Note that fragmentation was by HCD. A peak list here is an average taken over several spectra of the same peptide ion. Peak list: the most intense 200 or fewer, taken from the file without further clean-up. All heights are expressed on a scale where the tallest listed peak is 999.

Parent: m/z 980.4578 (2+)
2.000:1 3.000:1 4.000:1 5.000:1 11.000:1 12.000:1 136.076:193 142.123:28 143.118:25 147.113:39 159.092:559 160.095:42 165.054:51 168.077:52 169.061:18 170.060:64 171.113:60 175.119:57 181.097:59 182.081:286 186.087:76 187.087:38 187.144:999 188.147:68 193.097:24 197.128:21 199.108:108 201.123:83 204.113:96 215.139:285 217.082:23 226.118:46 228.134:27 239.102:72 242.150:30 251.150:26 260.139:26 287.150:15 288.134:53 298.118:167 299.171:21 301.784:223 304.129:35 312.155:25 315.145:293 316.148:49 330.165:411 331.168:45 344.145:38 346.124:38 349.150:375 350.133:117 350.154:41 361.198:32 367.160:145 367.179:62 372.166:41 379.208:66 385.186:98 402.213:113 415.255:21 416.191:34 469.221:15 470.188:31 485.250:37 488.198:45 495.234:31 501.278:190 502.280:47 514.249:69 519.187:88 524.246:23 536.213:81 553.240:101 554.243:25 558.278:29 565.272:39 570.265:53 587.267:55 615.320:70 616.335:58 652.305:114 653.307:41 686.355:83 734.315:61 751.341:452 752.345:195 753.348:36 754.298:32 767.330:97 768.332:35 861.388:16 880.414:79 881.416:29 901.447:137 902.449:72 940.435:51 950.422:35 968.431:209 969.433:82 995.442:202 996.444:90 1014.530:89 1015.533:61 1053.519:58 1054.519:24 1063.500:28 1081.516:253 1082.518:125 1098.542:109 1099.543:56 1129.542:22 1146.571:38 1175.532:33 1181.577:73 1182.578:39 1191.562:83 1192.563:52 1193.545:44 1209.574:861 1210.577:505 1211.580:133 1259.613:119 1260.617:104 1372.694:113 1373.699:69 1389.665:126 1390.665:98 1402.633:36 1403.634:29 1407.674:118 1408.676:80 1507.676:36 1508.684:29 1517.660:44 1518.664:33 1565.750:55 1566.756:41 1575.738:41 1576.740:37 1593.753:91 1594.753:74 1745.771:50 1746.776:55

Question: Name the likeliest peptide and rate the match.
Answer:
  TIDLDSGEHLQPTWQGY: confident

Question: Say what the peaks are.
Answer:
- a2, 187.14
- b11, 1209.57
- Imm-W, 159.09
- b11 isotope, 1210.58
- y6, 751.34
- b3, 330.17
- y3-H2O, 349.15
- internal WQ, 315.15
- y1, 182.08
- b2, 215.14
- b10, 1081.52
- b9, 968.43
- y6 isotope, 752.35
- Imm-Y, 136.08
- y3, 367.16
- b11 2nd isotope, 1211.58
- b13-H2O, 1389.67
- b10 isotope, 1082.52
- b13, 1407.67
- y3-NH3, 350.13
- internal PT, 199.11
- y4, 553.24
- internal PTW, 385.19
- b13-H2O isotope, 1390.67
- b14, 1593.75
- b11-H2O, 1191.56
- b9 isotope, 969.43
- y4-NH3, 536.21
- b13 isotope, 1408.68
- internal QG, 186.09
- b14 isotope, 1594.75
- a11, 1181.58
- y2, 239.10
- a2 isotope, 188.15
- internal HLQ, 379.21
- internal PTW-H2O, 367.18
- y6-NH3, 734.32
- internal PT-CO, 171.11
- internal PT-H2O, 181.10
- a10, 1053.52
- a14, 1565.75
- y15 isotope, 1746.78
- internal PTWQG, 570.27
- internal TW, 288.13
- b11-H2O isotope, 1192.56
- a9, 940.44
- y15, 1745.77
- internal LDS, 316.15
- internal QP, 226.12
- b3 isotope, 331.17
- y13, 1517.66
- Imm-W isotope, 160.10
- y3-H2O isotope, 350.15
- a14 isotope, 1566.76
- internal WQG, 372.17
- b14-H2O, 1575.74
- y9++, 565.27
- a11 isotope, 1182.58
- internal DLD, 344.15
- b14-H2O isotope, 1576.74
- y12, 1402.63
- y6 2nd isotope, 753.35
- b9-H2O, 950.42
- internal TWQ, 416.19
- y13 isotope, 1518.66
- internal LQ, 242.15
- y12 isotope, 1403.63
- b5, 558.28
- b10-H2O, 1063.50
- internal TW-CO, 260.14
- internal HL, 251.15
- y4 isotope, 554.24
- b3-H2O, 312.16
- a10 isotope, 1054.52
- y9, 1129.54
- b2-H2O, 197.13
- internal WQ-CO, 287.15